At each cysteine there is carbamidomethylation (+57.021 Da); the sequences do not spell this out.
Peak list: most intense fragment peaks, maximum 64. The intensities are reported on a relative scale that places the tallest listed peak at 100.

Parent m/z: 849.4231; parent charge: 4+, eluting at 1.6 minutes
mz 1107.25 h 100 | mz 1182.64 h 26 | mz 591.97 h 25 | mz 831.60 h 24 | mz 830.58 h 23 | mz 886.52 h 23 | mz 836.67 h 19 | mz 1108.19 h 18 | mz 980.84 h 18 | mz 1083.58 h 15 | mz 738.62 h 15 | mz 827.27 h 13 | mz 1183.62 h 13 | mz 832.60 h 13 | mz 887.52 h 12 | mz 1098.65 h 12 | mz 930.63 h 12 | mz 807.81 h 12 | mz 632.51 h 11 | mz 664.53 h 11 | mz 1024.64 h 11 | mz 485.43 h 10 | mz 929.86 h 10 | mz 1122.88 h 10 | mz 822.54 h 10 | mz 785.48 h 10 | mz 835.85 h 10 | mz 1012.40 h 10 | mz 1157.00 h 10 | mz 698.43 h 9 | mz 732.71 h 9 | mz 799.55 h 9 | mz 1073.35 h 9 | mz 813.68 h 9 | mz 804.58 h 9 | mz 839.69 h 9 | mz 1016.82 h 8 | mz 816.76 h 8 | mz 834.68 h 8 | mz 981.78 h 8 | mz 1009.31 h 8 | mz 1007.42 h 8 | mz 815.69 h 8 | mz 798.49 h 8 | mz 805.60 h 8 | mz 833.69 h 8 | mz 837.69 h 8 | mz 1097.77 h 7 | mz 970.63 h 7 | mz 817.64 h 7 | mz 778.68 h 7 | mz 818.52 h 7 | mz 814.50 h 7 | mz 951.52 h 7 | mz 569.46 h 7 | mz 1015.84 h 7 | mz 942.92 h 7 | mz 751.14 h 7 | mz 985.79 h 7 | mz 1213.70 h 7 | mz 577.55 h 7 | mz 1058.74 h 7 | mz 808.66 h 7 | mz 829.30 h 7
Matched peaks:
* 569.46 = b6
* 698.43 = b7
* 785.48 = y6
* 886.52 = y7
* 887.52 = y7 isotope
* 951.52 = b10-H2O
* 1009.31 = y17++
* 1058.74 = y18++
* 1083.58 = b11
* 1107.25 = y19++
* 1157.00 = y20++
* 1182.64 = b12
* 1183.62 = b12 isotope
Peptide candidates:
1. AVVEGLEGTLNVPVSDTVNWTNNVTYM(ox)LQSK (very likely, 90%)
Modified residues: oxidation on M27
Formula: C148H236N38O51S
Mass error: -3.8 ppm
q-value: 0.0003
Neutral mass: 3393.663 Da

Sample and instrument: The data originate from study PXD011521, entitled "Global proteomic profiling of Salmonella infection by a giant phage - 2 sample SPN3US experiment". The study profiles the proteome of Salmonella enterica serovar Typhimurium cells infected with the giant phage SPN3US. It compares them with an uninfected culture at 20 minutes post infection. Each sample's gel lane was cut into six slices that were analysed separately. Enzymatic digestion was performed using trypsin. Spectra were acquired on LTQ Orbitrap Velos. Fragment m/z values are accurate only to about 0.5.